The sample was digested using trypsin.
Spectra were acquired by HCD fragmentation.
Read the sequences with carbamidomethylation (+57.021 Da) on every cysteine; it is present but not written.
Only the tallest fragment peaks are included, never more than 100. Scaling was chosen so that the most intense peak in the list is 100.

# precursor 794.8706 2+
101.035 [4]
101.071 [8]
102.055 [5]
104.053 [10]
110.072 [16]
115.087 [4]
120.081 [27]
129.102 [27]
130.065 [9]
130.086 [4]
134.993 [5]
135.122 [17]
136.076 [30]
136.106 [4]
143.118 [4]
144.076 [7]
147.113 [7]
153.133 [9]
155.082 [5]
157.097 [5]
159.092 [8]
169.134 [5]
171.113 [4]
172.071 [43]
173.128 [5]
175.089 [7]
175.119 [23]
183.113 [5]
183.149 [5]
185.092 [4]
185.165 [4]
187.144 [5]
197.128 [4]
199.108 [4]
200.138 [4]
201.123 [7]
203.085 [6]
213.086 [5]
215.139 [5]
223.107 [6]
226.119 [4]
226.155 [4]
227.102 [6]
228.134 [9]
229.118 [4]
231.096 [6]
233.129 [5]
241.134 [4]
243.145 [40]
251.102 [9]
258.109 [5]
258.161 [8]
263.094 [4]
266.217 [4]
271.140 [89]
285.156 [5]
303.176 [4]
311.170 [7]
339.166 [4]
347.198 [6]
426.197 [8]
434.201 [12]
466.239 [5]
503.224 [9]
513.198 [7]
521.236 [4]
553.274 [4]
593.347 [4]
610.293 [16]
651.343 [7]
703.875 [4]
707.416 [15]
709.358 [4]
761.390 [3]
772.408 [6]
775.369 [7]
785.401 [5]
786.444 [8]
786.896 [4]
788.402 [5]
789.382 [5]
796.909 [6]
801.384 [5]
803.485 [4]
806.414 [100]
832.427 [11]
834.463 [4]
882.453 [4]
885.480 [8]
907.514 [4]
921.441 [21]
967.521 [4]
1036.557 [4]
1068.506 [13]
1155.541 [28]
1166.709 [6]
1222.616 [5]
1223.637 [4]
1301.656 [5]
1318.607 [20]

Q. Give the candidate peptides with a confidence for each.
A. (carb)-GAVYSFDPVGSYQR (99%)

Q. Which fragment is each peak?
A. 101.035 -> b1; 101.071 -> immonium Q; 120.081 -> immonium F; 129.102 -> internal VG-CO; 136.076 -> immonium Y; 143.118 -> internal AV-CO; 144.076 -> a2; 157.097 -> internal VG; 169.134 -> internal PV-CO; 171.113 -> internal AV; 172.071 -> b2; 175.119 -> y1; 185.092 -> internal DP-CO; 197.128 -> internal PV; 213.086 -> internal DP; 223.107 -> internal YS-CO; 243.145 -> a3; 251.102 -> internal YS; 271.140 -> b3; 303.176 -> y2; 434.201 -> b4; 466.239 -> y3; 503.224 -> b5-H2O; 513.198 -> internal YSFD; 521.236 -> b5; 553.274 -> y4; 610.293 -> y5; 709.358 -> y6; 788.402 -> y7-H2O; 789.382 -> y7-NH3; 806.414 -> y7; 921.441 -> y8; 1068.506 -> y9; 1155.541 -> y10; 1318.607 -> y11

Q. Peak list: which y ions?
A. y1, y2, y3, y4, y5, y6, y7, y8, y9, y10 and y11.